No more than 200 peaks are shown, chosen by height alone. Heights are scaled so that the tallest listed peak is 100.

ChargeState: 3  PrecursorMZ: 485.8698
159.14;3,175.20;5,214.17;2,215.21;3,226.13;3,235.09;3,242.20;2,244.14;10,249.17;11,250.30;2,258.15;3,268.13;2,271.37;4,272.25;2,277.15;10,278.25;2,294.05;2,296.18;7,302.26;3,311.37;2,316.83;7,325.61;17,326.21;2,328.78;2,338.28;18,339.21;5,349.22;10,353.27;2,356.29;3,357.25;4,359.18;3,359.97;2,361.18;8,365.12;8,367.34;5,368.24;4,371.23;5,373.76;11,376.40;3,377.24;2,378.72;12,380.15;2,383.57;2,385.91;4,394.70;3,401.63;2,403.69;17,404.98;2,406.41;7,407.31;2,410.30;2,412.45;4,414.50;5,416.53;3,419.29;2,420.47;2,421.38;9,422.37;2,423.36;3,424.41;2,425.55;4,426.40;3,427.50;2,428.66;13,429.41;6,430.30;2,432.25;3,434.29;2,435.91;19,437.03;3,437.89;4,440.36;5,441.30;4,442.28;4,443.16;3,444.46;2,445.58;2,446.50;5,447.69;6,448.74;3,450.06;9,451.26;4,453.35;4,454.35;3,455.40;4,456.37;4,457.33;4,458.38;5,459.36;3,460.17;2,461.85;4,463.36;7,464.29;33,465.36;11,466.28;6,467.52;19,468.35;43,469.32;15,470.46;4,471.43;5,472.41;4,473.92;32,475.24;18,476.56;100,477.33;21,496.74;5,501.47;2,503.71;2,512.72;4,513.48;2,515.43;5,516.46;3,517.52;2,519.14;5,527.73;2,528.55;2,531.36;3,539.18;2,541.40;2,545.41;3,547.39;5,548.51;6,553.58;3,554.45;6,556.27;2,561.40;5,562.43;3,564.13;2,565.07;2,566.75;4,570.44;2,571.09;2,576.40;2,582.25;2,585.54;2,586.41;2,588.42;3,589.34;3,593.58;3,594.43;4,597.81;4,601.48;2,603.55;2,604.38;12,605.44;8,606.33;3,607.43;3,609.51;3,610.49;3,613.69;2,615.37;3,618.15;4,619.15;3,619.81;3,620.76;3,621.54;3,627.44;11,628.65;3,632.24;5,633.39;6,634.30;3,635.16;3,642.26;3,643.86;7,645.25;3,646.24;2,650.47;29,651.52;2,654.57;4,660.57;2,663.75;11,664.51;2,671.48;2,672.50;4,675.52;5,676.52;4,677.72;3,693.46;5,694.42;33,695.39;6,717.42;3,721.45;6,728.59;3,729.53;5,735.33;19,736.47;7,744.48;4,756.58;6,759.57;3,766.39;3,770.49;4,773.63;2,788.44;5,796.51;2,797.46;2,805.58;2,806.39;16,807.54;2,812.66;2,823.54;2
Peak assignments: y3 +SSR 349.22, y4 +D 464.29, y5 +W 650.47, y12++ 627.44, b5 432.25, b8 +SSE 735.33, b9 +A 806.39, b9++ 403.69, y2-H2O 244.14, y4 isotope 465.36, y5 isotope 651.52, b8 isotope 736.47, b9 isotope 807.54
Leading candidate: SDGTASSEAWDSSR
Confidence: very high
Runners-up: none in contention
Elemental formula: C57H86N18O27
Monoisotopic mass: 1454.5910 Da
Precursor error: -2.3 ppm
Intensity explained: 14%
Bond coverage: 6 of 13
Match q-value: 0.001
Neutral mass: 1454.588 Da
Stretches of unproven order: S1-D2, G3-A5, S6-E8, S12-R14

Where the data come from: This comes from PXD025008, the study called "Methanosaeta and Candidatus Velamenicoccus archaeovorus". Sample conditions: run type: fraction series; organism: Methanosaeta and Candidatus Velamenicoccus archaeovorus (enrichment culture); material: cells; medium: methanogenic medium with limonene as carbon source; fraction: gel slice 10. The protein sample was treated with trypsin for digestion. Instrument = LTQ Orbitrap Velos; fragmentation = CID. Fragments were measured at unit resolution, so match them within 0.5 m/z.